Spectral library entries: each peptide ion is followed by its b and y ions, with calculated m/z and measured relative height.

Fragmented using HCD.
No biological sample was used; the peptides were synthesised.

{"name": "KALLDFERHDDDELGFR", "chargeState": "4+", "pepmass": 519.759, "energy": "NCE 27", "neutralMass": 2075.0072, "data": [[175.119,5,"y_1"],[190.108,2,"y_3^2"],[246.650,9,"y_4^2"],[313.223,3,"b_3"],[322.187,8,"y_2"],[379.209,100,"y_3"],[409.216,2,"b_10^3"],[447.558,10,"b_11^3"],[485.900,24,"b_12^3"],[487.277,1,"b_8^2"],[492.293,42,"y_4"],[512.567,18,"y_12^3"],[528.914,36,"b_13^3"],[541.334,8,"b_5"],[555.806,3,"b_9^2"],[566.609,6,"b_14^3"],[585.616,1,"b_15^3"],[588.604,4,"y_14^3"],[613.320,2,"b_10^2"],[621.336,11,"y_5"],[626.299,12,"y_15^3"],[630.292,2,"y_10^2"],[649.978,24,"y_16^3"],[670.833,3,"b_11^2"],[694.813,2,"y_11^2"],[728.347,17,"b_12^2"],[736.362,9,"y_6"],[768.347,4,"y_12^2"],[792.868,56,"b_13^2"],[825.861,8,"y_13^2"],[851.389,3,"y_7"],[877.921,1,"b_15^2"],[882.403,6,"y_14^2"]]}

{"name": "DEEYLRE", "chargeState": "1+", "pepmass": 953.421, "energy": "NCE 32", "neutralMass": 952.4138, "data": [[245.077,36,"b_2"],[304.162,9,"y_2"],[374.119,100,"b_3"],[417.246,8,"y_3"],[537.183,32,"b_4"],[580.309,49,"y_4"],[650.267,5,"b_5"],[709.352,53,"y_5"],[806.368,20,"b_6"],[838.394,100,"y_6"]]}

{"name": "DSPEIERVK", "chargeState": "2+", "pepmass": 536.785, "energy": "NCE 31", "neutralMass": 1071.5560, "data": [[147.113,2,"y_1"],[203.066,5,"b_2"],[402.282,4,"y_3"],[429.162,2,"b_4"],[435.756,100,"y_7^2"],[479.272,12,"y_8^2"],[531.325,11,"y_4"],[644.409,20,"y_5"],[773.452,15,"y_6"],[827.389,1,"b_7"],[870.504,18,"y_7"],[926.458,1,"b_8"]]}

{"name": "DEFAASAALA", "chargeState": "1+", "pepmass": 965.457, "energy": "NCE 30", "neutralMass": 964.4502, "data": [[245.077,48,"b_2"],[392.145,100,"b_3"],[463.182,77,"b_4"],[534.219,49,"b_5"],[621.251,27,"b_6"],[692.289,31,"b_7"],[763.326,37,"b_8"]]}